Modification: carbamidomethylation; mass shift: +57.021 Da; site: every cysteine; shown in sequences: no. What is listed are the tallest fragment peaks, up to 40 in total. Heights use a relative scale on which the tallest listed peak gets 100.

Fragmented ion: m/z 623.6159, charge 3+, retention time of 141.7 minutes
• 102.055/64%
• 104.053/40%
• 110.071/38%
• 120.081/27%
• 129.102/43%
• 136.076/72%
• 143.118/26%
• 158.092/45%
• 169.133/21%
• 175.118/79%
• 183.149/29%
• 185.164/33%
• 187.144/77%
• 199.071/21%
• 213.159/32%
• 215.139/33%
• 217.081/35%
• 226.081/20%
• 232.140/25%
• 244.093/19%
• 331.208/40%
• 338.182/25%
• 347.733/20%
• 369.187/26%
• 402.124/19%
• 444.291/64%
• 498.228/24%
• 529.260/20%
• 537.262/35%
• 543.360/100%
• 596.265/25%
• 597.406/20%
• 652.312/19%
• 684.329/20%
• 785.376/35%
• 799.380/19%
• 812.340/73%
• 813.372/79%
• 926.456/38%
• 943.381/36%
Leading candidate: RPDEVSEIMSEEEYR - firm
Modified residues: none | Backbone bonds with an ion: 9 of 14 | From protein: CAAX prenyl protease (Bma-fce-1, A0A1I9G4L4) | Organism: Brugia malayi | Neutral mass: 1867.826 Da | Residues whose order the peaks leave open: R1-D3, V5-S6, S10-E11
Assigned peaks:
  175.118 y1
  338.182 y2
  596.265 y4
  812.340 y6
  943.381 y7
  369.187 b3
  498.228 b4
  684.329 b6
  813.372 b7
  926.456 b8
  158.092 y1-NH3
  785.376 a7
  102.055 immonium E
  104.053 immonium M
  136.076 immonium Y

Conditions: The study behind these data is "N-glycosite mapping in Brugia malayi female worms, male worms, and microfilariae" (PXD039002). Species sampled: Brugia malayi. Sample details: material: whole worms; time: adult male; treatment: PNGase F deglycosylation in 18O water; extract: total tryptic peptides (no enrichment). Protease used: trypsin. For these measurements the instrument was Q Exactive.